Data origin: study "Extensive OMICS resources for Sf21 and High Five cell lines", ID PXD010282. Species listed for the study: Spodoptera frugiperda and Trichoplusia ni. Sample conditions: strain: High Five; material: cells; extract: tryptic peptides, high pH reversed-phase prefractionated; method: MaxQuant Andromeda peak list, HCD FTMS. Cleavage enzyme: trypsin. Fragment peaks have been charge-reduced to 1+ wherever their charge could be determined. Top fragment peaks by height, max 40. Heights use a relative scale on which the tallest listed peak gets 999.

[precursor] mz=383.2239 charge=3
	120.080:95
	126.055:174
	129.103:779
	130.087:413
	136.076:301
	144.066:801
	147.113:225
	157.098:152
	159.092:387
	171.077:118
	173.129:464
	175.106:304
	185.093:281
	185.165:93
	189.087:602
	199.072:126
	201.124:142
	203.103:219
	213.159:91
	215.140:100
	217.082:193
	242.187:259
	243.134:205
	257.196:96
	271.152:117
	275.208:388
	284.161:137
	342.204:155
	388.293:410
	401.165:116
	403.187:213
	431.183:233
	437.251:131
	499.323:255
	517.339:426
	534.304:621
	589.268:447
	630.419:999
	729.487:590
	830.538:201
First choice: DTTTVLELKK - 99%
PTMs: none; Chemical formula: C50H90N12O18; Share of listed intensity explained: 67%; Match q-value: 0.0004; Measured neutral mass: 1146.650 Da; Order taken from the database: D1-T2
Peak annotations:
| m/z | ion |
|---|---|
| 129.103 | y1-H2O |
| 130.087 | y1-NH3 |
| 147.113 | y1 |
| 173.129 | int(TV-CO) |
| 175.106 | int(TT-CO) |
| 185.093 | int(TT-H2O) |
| 185.165 | int(VL-CO) |
| 189.087 | a2 |
| 199.072 | b2-H2O |
| 201.124 | int(TV) |
| 203.103 | int(TT) |
| 213.159 | int(VL) |
| 215.140 | int(LE-CO) |
| 217.082 | b2 |
| 242.187 | int(LK) |
| 243.134 | int(LE) |
| 257.196 | y2-H2O |
| 275.208 | y2 |
| 342.204 | int(VLE) |
| 388.293 | y3 |
| 401.165 | b4-H2O |
| 499.323 | y4-H2O |
| 517.339 | y4 |
| 630.419 | y5 |
| 729.487 | y6 |
| 830.538 | y7 |